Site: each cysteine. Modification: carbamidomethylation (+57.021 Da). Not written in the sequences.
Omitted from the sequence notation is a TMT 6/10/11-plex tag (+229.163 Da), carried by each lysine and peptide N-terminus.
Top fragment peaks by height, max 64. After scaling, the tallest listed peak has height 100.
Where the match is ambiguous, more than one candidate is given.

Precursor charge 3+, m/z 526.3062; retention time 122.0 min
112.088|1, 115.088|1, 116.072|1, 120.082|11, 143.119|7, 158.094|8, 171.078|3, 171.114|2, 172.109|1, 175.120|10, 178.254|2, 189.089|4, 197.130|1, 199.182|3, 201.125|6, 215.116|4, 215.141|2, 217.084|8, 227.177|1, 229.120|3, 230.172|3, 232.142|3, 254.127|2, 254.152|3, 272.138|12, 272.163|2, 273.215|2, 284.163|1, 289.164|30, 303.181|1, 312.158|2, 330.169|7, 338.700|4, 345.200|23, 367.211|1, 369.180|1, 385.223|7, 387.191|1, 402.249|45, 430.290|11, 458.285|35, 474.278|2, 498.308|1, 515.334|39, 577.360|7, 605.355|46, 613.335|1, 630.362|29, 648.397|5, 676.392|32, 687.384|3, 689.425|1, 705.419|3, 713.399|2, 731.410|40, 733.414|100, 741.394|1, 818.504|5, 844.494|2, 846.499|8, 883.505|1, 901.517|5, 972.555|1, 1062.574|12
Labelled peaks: y1 +R at 175.12, y2 +G at 232.14, y3 +G at 289.16, y4 +I at 402.25, y5 +I at 515.33, y6 +D at 630.36, y7 +T at 731.41, y8 +I at 844.49, y9 +G at 901.52, y10 +A at 972.56, b1 +D at 345.20, b2 +I at 458.29, b3 +F at 605.36, b4 +A at 676.39, b5 +G at 733.41, b6 +I at 846.50, b8 +TD at 1062.57, y1-NH3 at 158.09, y2-NH3 at 215.12, y3-NH3 at 272.14, y4-NH3 at 385.22, y5-NH3 at 498.31, y6-NH3 at 613.34, y7-H2O at 713.40, y9-H2O at 883.51, a2 at 430.29, a3 at 577.36, a4 at 648.40, a5 at 705.42, a6 at 818.50, int(GI-CO) at 143.12, int(GI) at 171.11, int(TD-CO) at 189.09, int(IT-H2O) at 197.13, int(II-CO) at 199.18, int(DI-CO) at 201.13, int(IT) at 215.14, int(TD) at 217.08, int(II) at 227.18, int(DI) at 229.12, int(GIT-H2O) at 254.15, int(GIT) at 272.16, int(ITD-H2O) at 312.16, int(ITD) at 330.17, int(GITD) at 387.19, imm(R-NH3) at 112.09, imm(F) at 120.08, whole tag at 230.17
Ranked matches:
* DIFAGITDIIGGR | high
Molecular formula: C68[13C]4H118N17[15N]O21; Precursor error: +9.1 ppm; Bonds covered: 12 of 12; Species: Desulfitobacterium hafniense; Observed mass: 1575.897 Da

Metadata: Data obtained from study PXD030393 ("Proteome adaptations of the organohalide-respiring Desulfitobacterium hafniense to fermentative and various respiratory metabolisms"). Organism(s): Desulfitobacterium hafniense DCB-2. Experimental condition: strain: DCB-2; material: cells; extract: OFF-Gel peptide fraction; fraction: 01. Enzyme: trypsin. Instrument: Orbitrap Fusion Lumos; fragmentation: HCD.